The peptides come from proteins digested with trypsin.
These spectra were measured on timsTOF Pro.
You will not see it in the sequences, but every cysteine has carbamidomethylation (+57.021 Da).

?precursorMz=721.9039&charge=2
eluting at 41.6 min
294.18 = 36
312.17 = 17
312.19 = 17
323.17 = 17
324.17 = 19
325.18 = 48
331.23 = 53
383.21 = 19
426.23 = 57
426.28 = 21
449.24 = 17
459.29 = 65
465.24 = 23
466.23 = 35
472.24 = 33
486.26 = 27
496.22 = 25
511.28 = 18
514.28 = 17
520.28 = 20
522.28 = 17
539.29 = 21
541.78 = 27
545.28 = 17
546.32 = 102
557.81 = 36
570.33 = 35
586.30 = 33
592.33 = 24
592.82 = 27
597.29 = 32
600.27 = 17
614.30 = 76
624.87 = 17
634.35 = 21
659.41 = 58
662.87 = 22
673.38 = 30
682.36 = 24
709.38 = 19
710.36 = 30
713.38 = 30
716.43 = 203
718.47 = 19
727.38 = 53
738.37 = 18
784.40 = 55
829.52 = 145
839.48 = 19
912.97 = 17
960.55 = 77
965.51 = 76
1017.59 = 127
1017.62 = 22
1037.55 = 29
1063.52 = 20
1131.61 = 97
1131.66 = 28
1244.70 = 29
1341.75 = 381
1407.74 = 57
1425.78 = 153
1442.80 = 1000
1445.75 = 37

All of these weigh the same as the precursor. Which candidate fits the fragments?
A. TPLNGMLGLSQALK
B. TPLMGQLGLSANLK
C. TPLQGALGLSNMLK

It is A, TPLNGMLGLSQALK.

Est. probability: 0.99
Fragment assignments: {"1442.80": "precursor", "1341.75": "y(13)", "716.43": "y(7)", "829.52": "y(8)", "1017.59": "y(10)", "546.32": "y(5)", "1131.61": "y(11)", "960.55": "y(9)", "614.30": "b(6)", "459.29": "y(4)", "659.41": "y(6)", "426.23": "b(4)", "784.40": "b(8)", "331.23": "y(3)", "727.38": "b(7)", "294.18": "b(3)-H2O", "466.23": "b(5)-NH3", "586.30": "a(6)", "710.36": "b(7)-NH3", "1244.70": "y(12)", "465.24": "b(5)-H2O", "662.87": "y(13)-NH3++", "312.19": "b(3)"}